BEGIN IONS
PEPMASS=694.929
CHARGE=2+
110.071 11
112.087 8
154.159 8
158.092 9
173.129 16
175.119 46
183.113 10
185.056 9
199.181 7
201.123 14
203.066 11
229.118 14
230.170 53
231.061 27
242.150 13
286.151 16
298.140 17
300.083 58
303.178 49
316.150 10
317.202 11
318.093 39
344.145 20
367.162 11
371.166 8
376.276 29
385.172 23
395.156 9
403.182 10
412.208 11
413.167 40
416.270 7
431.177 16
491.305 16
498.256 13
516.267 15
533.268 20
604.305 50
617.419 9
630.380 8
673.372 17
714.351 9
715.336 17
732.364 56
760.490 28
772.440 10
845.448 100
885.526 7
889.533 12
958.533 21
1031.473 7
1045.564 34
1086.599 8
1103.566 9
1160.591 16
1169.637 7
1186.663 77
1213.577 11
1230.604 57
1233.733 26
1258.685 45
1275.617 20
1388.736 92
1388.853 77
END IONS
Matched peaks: 230.17 is cleaved tag; 317.20 is b1; 376.28 is y1; 416.27 is b2; 617.42 is y3; 673.37 is b4; 772.44 is b5; 885.53 is b6; 1388.85 is precursor
Top hit: [+229.1629]-SVQEVLQK[+229.1629] - highly likely, 90%
Formula: C56[13C]8H111N13[15N]2O18; Calculated mass: 1387.8441 Da; Share of listed intensity explained: 14%; Bond coverage: 6 of 7; Protein: Origin recognition complex subunit 4 (ORC4, O43929); Measured neutral mass: 1387.843 Da

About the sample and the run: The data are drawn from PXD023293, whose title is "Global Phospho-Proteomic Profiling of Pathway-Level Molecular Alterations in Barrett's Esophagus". Derived from Homo sapiens. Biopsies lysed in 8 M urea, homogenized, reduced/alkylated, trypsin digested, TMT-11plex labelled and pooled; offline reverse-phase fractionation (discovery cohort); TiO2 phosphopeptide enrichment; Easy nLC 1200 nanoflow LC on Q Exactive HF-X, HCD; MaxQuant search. Recorded for this sample: material: esophageal biopsy; multiplexed: Barrett's esophagus, paired adjacent normal and non-Barrett's control biopsies. The protease used was trypsin. The peptides were measured on Q Exactive HF-X. Where isotope peaks gave a fragment's charge, it was converted to its singly charged m/z.